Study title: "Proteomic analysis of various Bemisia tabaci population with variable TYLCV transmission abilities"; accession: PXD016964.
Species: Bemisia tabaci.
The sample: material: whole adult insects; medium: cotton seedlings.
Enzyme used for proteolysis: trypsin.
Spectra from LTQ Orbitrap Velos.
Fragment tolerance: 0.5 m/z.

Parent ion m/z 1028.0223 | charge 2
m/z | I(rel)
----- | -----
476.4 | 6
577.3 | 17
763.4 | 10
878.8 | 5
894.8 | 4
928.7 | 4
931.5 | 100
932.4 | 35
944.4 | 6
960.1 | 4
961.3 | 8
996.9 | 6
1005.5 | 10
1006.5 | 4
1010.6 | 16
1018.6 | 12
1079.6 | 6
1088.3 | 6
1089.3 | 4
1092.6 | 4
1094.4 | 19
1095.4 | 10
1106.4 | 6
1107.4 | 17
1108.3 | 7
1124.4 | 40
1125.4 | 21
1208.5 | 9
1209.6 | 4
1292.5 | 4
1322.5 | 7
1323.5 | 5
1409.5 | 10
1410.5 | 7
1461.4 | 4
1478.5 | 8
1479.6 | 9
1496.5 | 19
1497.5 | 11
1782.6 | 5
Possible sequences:
#1 AQVFLSSNNYPAWTSITR: 0.99
Modifications: none | Chemical formula: C93H139N25O28 | Calculated monoisotopic mass: 2054.0221 Da | Intensity explained: 83% | Backbone bonds with an ion: 10 of 17 | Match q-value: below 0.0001 | Measured neutral mass: 2054.030 Da
Peak annotations: y(5) 577.3 | y(6) 763.4 | y(15)^2+ 878.8 | y(16)^2+ 928.7 | y(8) 931.5 | y(8) 13C 932.4 | b(9)-NH3 944.4 | b(9) 961.3 | p-H2O^2+ 1018.6 | y(9) 1094.4 | y(9) 13C 1095.4 | b(10)-H2O 1106.4 | b(10)-NH3 1107.4 | b(10)-NH3 13C 1108.3 | b(10) 1124.4 | b(10) 13C 1125.4 | y(10) 1208.5 | y(10) 13C 1209.6 | b(12) 1292.5 | y(11) 1322.5 | y(11) 13C 1323.5 | y(12) 1409.5 | y(12) 13C 1410.5 | b(13)-NH3 1461.4 | y(13)-NH3 1479.6 | y(13) 1496.5 | y(13) 13C 1497.5